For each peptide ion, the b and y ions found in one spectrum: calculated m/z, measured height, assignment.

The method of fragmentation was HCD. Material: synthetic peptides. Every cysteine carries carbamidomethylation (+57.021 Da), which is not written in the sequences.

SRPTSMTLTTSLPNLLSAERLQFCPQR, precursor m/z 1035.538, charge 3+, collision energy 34
(175.119) 100 [y1]
(244.140) 52 [b2]
(400.230) 16 [y3]
(488.250) 26 [b9^2+]
(552.790) 30 [y8^2+]
(617.311) 17 [y9^2+]
(696.346) 20 [y11^2+]
(761.361) 20 [b7]
(809.430) 18 [y13^2+]
(874.445) 23 [b8]
(914.978) 35 [y15^2+]
(948.472) 19 [y7]
(971.520) 19 [y16^2+]
(1116.084) 34 [y19^2+]
(1172.626) 19 [y20^2+]
(1276.657) 53 [b12]
(1431.236) 73 [y25^2+]
(1487.752) 24 [b14]

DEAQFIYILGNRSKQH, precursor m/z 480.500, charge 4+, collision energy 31
(156.077) 100 [y1]
(245.077) 23 [b2]
(284.135) 8 [y2]
(313.842) 2 [y8^3+]
(316.114) 11 [b3]
(405.891) 2 [y10^3+]
(413.718) 31 [y7^2+]
(444.173) 25 [b4]
(470.260) 71 [y8^2+]
(526.802) 45 [y9^2+]
(591.241) 26 [b5]
(608.333) 77 [y10^2+]
(664.875) 7 [y11^2+]
(704.325) 6 [b6]
(738.410) 11 [y12^2+]
(802.439) 3 [y13^2+]
(826.428) 8 [y7]
(939.512) 10 [y8]

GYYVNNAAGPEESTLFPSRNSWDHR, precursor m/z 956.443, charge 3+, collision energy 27
(175.119) 10 [y1]
(221.092) 12 [b2]
(312.178) 81 [y2]
(384.155) 52 [b3]
(427.205) 3 [y3]
(483.224) 8 [b4]
(577.776) 12 [y9^2+]
(782.347) 6 [b7]
(801.892) 8 [y13^2+]
(853.384) 3 [b8]
(866.414) 3 [y14^2+]
(979.461) 36 [y16^2+]
(1007.972) 100 [y17^2+]
(1043.490) 96 [y18^2+]
(1079.009) 33 [y19^2+]
(1128.022) 7 [b21^2+]
(1136.031) 32 [y20^2+]
(1193.052) 69 [y21^2+]
(1242.586) 23 [y22^2+]
(1324.118) 4 [y23^2+]

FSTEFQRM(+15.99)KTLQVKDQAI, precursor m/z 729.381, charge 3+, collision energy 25
(132.102) 45 [y1]
(203.139) 44 [y2]
(235.108) 79 [b2]
(331.198) 14 [y3]
(465.198) 24 [b4]
(574.320) 37 [y5]
(586.282) 54 [b9^2+]
(636.806) 93 [b10^2+]
(673.388) 46 [y6]
(693.348) 78 [b11^2+]
(757.377) 62 [b12^2+]
(787.938) 32 [y13^2+]
(801.446) 42 [y7]
(806.911) 100 [b13^2+]
(861.472) 66 [y14^2+]
(870.959) 64 [b14^2+]
(914.531) 44 [y8]
(925.993) 33 [y15^2+]
(928.472) 65 [b15^2+]
(976.517) 73 [y16^2+]
(992.501) 67 [b16^2+]
(1015.578) 36 [y9]
(1020.033) 48 [y17^2+]
(1028.020) 61 [b17^2+]
(1171.556) 17 [b9]